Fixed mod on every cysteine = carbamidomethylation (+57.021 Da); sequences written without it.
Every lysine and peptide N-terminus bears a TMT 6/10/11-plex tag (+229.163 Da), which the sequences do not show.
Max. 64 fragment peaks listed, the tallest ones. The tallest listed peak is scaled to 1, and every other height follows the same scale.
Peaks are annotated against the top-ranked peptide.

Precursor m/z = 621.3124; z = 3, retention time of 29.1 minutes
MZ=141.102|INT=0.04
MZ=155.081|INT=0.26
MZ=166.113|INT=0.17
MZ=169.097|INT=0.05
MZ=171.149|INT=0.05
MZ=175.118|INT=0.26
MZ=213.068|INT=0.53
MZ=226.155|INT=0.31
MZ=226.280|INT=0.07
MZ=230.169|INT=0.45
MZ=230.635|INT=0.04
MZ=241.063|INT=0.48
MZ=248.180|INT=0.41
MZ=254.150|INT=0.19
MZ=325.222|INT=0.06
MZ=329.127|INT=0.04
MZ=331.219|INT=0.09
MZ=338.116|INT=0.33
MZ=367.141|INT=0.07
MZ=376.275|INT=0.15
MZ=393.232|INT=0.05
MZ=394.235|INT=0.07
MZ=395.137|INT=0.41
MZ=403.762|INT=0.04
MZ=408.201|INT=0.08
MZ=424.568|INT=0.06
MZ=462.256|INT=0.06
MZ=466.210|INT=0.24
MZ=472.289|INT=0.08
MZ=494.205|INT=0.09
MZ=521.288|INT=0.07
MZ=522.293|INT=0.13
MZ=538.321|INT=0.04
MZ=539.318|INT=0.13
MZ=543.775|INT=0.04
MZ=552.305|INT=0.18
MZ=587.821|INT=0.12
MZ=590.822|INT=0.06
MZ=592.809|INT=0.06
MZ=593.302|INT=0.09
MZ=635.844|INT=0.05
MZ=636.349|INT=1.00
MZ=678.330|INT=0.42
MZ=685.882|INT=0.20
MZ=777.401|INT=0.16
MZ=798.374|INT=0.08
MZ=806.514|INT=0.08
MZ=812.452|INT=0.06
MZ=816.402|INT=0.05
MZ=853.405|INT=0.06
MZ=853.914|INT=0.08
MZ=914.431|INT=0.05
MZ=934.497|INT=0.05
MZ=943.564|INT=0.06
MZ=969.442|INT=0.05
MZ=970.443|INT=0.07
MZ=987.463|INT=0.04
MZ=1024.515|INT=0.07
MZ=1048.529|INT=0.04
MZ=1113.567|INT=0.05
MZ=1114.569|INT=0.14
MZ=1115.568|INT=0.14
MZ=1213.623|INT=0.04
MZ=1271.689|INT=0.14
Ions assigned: 175.12 -> y1 | 166.11 -> y2^2 | 230.64 -> y3^2 | 408.20 -> y6^2 | 592.81 -> y10^2 | 331.22 -> b1 | 462.26 -> b2 | 678.33 -> b4 | 777.40 -> b5 | 798.37 -> y6-17 | 969.44 -> y8-17 | 230.17 -> whole tag
Possible sequences:
1. TMTDVVGNPEEERR [99%]
PTMs: only the fixed ones
Chemical formula: C73[13C]4H129N22[15N]O28S
Explained intensity: 21%
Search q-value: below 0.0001
Protein: SWI/SNF-related matrix-associated actin-dependent regulator of chromatin subfamily D member 1 (SMARCD1, Q96GM5)
Species: Homo sapiens
Neutral mass: 1860.915 Da
Order not shown by the fragments: T3-D4, V6-N8, P9-E11

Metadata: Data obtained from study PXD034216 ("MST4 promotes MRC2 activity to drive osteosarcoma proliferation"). The origin of the sample is Homo sapiens. Sample conditions: strain: SaOS-2; material: osteosarcoma cells; tmt mix: MST4 overexpression and empty vector control, three replicates each. The peptides come from proteins digested with trypsin. Acquisition details: instrument Orbitrap Fusion, fragmentation HCD.